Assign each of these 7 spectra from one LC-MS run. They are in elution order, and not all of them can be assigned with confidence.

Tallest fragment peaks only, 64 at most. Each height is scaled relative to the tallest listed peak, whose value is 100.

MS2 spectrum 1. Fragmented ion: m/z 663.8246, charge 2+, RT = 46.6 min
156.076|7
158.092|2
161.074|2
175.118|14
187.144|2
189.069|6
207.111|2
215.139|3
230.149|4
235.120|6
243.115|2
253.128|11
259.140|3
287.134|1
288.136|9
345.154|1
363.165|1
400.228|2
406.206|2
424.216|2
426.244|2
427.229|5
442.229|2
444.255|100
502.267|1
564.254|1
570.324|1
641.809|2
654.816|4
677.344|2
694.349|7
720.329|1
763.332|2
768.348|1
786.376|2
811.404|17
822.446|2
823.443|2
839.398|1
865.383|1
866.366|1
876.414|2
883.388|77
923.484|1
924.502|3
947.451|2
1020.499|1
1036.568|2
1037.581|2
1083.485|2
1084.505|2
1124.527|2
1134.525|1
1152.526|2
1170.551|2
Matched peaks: {"175.12": "y1 +R", "444.26": "y4 +PAT", "363.17": "b3 +FSQ", "883.39": "b8", "1152.53": "b11 +PAT", "158.09": "y1-NH3", "259.14": "y2-NH3", "426.24": "y4-H2O", "427.23": "y4-NH3", "763.33": "y7-NH3", "876.41": "y8-NH3", "947.45": "y9-NH3", "345.15": "b3-H2O", "865.38": "b8-H2O", "866.37": "b8-NH3", "1134.53": "b11-H2O", "207.11": "a2", "1124.53": "a11", "654.82": "parent-H2O^2", "287.13": "int. SQA"}
Top candidate: FSQALAQDPATR with a sodium ion in place of a proton (+21.982 Da); the site is not settled
Confidence in the match: low, 40%
Measured neutral mass: 1325.635 Da

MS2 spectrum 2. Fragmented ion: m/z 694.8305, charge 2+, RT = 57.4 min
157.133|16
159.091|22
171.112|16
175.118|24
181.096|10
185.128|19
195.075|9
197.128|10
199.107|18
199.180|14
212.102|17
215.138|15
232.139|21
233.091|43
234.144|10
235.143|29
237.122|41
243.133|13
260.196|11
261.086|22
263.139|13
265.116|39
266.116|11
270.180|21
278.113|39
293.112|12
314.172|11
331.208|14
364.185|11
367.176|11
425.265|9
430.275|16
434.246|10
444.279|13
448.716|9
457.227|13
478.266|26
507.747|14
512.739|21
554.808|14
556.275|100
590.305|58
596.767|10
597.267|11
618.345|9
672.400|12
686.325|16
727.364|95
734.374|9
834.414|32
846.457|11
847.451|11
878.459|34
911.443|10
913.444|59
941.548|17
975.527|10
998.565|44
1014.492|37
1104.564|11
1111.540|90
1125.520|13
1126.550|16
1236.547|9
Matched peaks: {"175.12": "y1 +R", "232.14": "y2 +G", "331.21": "y3 +V", "430.28": "y4 +V", "590.31": "y5 +C(cam)", "727.36": "y6 +H", "364.19": "y6^2", "913.44": "y7 +W", "457.23": "y7^2", "1014.49": "y8 +T", "507.75": "y8^2", "1111.54": "y9 +P", "556.28": "y9^2", "448.72": "y7-NH3^2", "171.11": "int. PT-CO", "181.10": "int. PT-H2O", "199.11": "int. PT", "159.09": "imm W"}
Top candidate: FEPTWHC(cam)VVGR isolated at M+1
Confidence in the match: high, 99%
Explained intensity: 44%
Measured neutral mass: 1387.646 Da (M+1 peak)
Order taken from the database: F1-E2

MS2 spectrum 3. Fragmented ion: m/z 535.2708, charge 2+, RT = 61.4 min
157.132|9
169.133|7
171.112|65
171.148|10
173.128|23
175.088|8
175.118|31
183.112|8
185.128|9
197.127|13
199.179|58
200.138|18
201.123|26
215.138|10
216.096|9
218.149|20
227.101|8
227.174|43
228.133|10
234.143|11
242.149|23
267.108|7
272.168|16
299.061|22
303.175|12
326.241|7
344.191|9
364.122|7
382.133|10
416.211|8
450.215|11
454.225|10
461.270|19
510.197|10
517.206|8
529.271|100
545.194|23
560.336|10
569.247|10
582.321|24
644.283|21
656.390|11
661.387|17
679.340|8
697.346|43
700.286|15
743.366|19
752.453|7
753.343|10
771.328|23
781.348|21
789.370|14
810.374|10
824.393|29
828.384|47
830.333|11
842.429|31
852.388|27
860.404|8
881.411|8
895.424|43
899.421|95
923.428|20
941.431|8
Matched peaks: {"218.15": "y2 +AK", "560.34": "y6", "697.35": "y7 +D(na)", "828.38": "y8 +M", "899.42": "y9 +A", "450.22": "y9^2", "171.11": "b2 +GL", "242.15": "b3 +A", "510.20": "b5 +MD(na)", "781.35": "b8 +SIA", "852.39": "b9 +A", "923.43": "b10 +A", "200.14": "y2-H2O", "201.12": "y2-NH3", "679.34": "y7-H2O", "810.37": "y8-H2O", "881.41": "y9-H2O", "824.39": "a9", "895.42": "a10"}
Top candidate: GLAMDSIAAAK with a sodium ion in place of a proton (+21.982 Da); the site is not settled
Confidence in the match: fairly high, 90%
Measured neutral mass: 1068.527 Da

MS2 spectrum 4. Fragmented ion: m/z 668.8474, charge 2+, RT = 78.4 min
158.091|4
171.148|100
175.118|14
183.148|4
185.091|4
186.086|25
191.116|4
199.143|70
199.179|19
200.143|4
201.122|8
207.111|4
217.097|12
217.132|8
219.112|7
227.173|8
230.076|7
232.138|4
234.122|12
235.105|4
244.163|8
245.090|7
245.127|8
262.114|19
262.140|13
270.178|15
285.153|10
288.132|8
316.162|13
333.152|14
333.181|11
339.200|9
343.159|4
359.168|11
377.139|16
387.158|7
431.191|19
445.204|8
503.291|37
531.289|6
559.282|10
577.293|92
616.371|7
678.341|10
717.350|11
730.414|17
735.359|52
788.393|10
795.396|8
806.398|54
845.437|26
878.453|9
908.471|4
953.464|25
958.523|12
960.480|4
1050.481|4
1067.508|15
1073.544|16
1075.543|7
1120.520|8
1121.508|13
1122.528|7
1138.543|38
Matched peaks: {"175.12": "y1 +R", "616.37": "y6", "953.46": "y9 +D(na)EA", "1138.54": "y11 +GQ", "199.14": "b2 +VV", "1075.54": "b11", "158.09": "y1-NH3", "245.13": "y2-NH3", "1120.52": "y11-H2O", "1121.51": "y11-NH3", "171.15": "a2", "285.15": "int. VGQ", "200.14": "b2+i"}
Top candidate: VVGQDEAVAAISR and a sodium ion in place of a proton (+21.982 Da), position not fixed by the fragments
Confidence in the match: low, 40%
Measured neutral mass: 1335.680 Da

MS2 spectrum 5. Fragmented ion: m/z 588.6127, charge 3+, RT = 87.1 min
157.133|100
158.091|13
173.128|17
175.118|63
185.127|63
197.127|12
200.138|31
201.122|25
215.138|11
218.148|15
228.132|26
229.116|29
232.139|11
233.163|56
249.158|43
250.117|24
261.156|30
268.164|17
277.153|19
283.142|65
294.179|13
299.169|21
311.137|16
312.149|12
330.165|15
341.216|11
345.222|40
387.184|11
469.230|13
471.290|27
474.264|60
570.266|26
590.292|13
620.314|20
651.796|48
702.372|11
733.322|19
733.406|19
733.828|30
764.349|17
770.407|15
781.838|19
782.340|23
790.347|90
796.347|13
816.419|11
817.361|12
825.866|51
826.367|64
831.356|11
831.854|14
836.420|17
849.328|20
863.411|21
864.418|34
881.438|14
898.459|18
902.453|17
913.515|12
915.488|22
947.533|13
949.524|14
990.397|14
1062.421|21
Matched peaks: {"175.12": "y1 +R", "232.14": "y2 +G", "345.22": "y3 +I", "474.26": "y4 +E", "702.37": "y6 +ID", "816.42": "y7 +N", "915.49": "y8 +V", "570.27": "y10^2 +SD(na)", "651.80": "y11^2 +Y", "733.32": "y12^2 +Y", "790.35": "y13^2 +N", "825.87": "y14^2 +A", "185.13": "b2 +LA", "299.17": "b3 +N", "849.33": "b7", "158.09": "y1-NH3", "898.46": "y8-NH3", "781.84": "y13-NH3^2", "817.36": "y14-NH3^2", "157.13": "a2", "200.14": "int. NI-CO", "201.12": "int. ID-CO", "228.13": "int. NI", "229.12": "int. ID", "733.83": "y12^2+i", "782.34": "y13-NH3^2+i", "826.37": "y14^2+i"}
Top candidate: LANYYSDVNIDEIGR + a sodium ion in place of a proton (+21.982 Da) (site open)
Confidence in the match: fairly high, 90%
Measured neutral mass: 1762.816 Da

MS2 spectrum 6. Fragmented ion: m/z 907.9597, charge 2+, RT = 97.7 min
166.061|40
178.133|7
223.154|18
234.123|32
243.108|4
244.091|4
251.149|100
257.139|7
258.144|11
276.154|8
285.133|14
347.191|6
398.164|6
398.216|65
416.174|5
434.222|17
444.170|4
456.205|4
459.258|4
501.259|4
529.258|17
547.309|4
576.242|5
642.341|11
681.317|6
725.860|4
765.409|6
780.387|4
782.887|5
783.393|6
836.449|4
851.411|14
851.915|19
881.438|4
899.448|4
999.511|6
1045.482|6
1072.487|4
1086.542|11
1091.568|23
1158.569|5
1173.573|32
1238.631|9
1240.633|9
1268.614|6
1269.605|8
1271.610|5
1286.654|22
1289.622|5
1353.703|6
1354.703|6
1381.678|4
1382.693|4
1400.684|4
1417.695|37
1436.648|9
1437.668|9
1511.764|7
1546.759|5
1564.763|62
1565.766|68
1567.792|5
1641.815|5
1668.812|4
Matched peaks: none made
Top candidate: unassigned
Measured neutral mass: 1813.905 Da

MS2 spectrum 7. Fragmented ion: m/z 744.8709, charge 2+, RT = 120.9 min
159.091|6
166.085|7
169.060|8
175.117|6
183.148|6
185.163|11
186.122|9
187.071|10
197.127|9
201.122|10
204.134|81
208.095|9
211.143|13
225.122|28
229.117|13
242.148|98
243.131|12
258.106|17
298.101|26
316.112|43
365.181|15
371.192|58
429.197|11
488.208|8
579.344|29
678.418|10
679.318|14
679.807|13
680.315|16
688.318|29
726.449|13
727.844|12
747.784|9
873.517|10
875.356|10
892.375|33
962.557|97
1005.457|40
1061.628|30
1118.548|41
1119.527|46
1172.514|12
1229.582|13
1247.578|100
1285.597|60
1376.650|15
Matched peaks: {"204.13": "y2 +GK", "488.21": "y4 +FD(na)", "892.38": "y7 +QEF", "1005.46": "y8 +L", "1118.55": "y9 +L", "1247.58": "y10 +E", "688.32": "y11^2 +Q", "242.15": "b2 +IQ", "371.19": "b3 +E", "1285.60": "b10", "186.12": "y2-H2O", "875.36": "y7-NH3", "1229.58": "y10-H2O", "679.32": "y11-H2O^2", "679.81": "y11-NH3^2", "225.12": "b2-NH3", "579.34": "b5-H2O", "243.13": "int. EL", "258.11": "int. QE", "680.32": "y11-NH3^2+i"}
Top candidate: IQELLQEFFDGK with a sodium ion in place of a proton (+21.982 Da); the site is not settled
Confidence in the match: fairly high, 90%
Measured neutral mass: 1487.727 Da

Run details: Enzymatic digestion was performed using trypsin. For these measurements the instrument was Q Exactive.